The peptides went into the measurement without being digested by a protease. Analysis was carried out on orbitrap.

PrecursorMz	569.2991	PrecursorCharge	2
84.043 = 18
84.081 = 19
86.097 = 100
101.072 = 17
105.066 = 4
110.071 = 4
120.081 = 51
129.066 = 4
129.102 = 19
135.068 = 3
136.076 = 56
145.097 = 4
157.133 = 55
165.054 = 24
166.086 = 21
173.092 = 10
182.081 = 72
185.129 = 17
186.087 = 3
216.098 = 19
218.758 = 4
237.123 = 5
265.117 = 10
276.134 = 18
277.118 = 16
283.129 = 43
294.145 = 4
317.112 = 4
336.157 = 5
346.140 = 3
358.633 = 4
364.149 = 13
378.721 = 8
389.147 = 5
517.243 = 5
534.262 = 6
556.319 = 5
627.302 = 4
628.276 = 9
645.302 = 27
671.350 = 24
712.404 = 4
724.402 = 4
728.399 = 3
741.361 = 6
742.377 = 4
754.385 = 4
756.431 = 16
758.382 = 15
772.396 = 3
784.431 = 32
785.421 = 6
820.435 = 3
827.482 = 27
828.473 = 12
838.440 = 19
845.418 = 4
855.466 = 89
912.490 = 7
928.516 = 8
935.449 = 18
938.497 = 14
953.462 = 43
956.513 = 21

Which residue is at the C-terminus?
Tyrosine, written Y.

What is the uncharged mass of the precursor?
1136.584 Da, which is the difference m/z − 1.00728 multiplied by 2.

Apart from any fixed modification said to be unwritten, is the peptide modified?
Modifications to report: none.

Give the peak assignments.
* 86.10 = imm. L/I
* 136.08 = imm. Y
* 145.10 = int AT-CO
* 157.13 = a2
* 173.09 = int AT
* 182.08 = y1
* 185.13 = b2
* 265.12 = y2-H2O
* 283.13 = y2
* 336.16 = y3-H2O
* 671.35 = b6
* 724.40 = y6
* 756.43 = a7
* 784.43 = b7
* 820.44 = y7-H2O
* 838.44 = y7
* 855.47 = b8
* 928.52 = a9
* 935.45 = y8-H2O
* 938.50 = b9-H2O
* 953.46 = y8
* 956.51 = b9

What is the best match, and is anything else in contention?
ALDNRTLATY, firm

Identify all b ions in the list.
b2, b6, b7, b8 and b9.

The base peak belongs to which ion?
The identity of the m/z 86.097 peak is imm. L/I: the immonium ion of leucine or isoleucine.

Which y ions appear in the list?
y1, y2, y6, y7 and y8.